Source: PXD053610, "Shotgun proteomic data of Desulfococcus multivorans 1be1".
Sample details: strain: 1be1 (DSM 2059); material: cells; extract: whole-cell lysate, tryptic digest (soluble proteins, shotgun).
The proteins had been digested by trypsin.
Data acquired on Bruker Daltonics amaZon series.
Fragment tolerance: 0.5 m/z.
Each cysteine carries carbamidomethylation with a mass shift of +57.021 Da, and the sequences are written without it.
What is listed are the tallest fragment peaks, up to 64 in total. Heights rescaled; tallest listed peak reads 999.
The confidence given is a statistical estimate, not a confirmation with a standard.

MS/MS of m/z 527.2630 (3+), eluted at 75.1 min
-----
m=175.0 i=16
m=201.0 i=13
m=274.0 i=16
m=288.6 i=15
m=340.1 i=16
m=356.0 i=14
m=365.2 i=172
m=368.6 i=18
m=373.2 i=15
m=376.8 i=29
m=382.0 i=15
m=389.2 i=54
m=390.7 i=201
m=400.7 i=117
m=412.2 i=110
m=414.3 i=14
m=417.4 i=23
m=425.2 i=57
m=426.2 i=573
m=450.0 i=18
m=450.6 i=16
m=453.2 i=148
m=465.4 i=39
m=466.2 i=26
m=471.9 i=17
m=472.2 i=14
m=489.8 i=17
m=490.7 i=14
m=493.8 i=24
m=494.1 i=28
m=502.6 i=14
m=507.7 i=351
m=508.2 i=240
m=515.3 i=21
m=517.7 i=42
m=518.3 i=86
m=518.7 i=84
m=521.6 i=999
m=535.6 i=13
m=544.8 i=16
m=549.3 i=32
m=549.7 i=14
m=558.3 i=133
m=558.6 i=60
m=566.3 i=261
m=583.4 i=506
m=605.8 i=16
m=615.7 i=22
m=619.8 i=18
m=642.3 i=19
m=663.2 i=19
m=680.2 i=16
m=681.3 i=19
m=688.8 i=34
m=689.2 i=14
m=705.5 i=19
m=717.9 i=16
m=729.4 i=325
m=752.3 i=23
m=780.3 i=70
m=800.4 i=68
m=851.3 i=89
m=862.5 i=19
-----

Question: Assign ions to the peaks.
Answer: y_6(2+) at 365.2, b_7(2+) at 390.7, y_7(2+) at 400.7, b_8-H2O(2+) at 417.4, a_4 at 425.2, b_8(2+) at 426.2, b_4 at 453.2, y_4 at 465.4, y_9(2+) or b_9(2+) at 507.7, p-H2O(3+) at 521.6, b_10(2+) at 558.3, y_5 or b_5 at 566.3, b_12(2+) at 688.8, y_6 at 729.4, b_7 at 780.3, y_7 at 800.4, b_8 at 851.3

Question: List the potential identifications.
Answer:
  AEHDIDVAYTNFGK (prob. 0.99)

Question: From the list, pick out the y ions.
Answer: y4, y6 and y7.

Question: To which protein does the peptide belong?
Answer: ATP synthase gamma chain (atpG, S7TQY4), residues 108 to 121.

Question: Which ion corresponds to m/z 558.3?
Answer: It is b_10(2+) at m/z 558.3: the first 10 residues (AEHDIDVAYT), charge 2+.